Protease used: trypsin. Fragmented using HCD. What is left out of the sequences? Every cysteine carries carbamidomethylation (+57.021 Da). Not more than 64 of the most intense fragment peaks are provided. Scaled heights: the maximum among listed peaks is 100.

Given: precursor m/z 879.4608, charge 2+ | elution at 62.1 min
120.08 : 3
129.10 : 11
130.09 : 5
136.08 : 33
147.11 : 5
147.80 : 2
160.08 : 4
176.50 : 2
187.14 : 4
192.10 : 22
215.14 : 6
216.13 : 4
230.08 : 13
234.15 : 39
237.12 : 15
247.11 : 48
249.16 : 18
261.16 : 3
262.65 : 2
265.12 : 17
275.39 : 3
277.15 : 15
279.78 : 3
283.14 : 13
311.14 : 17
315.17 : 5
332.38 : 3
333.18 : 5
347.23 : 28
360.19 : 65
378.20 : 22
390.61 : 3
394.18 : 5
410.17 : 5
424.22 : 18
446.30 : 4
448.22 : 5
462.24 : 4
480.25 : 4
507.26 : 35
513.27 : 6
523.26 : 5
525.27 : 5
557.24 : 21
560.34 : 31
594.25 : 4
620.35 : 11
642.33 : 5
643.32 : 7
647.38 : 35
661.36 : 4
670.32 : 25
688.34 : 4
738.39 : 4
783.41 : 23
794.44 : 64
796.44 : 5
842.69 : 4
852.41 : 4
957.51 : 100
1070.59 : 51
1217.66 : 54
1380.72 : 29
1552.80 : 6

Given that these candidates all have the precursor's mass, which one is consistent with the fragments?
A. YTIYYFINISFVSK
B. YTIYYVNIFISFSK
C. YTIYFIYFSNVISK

Selected: C, YTIYFIYFSNVISK.

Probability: 99%
Peak assignments: 147.11 y1; 234.15 y2; 347.23 y3; 446.30 y4; 560.34 y5; 647.38 y6; 794.44 y7; 957.51 y8; 1070.59 y9; 1217.66 y10; 1380.72 y11; 265.12 b2; 378.20 b3; 688.34 b5; 129.10 y1-18; 130.09 y1-17; 216.13 y2-18; 247.11 b2-18; 360.19 b3-18; 523.26 b4-18; 670.32 b5-18; 783.41 b6-18; 237.12 a2; 187.14 internal TI-28; 215.14 internal TI; 249.16 internal IY-28; 261.16 internal FI; 277.15 internal IY; 283.14 internal YF-28; 311.14 internal YF; 424.22 internal IYF; 448.22 internal FSNV; 525.27 internal TIYF; 120.08 immonium F; 136.08 immonium Y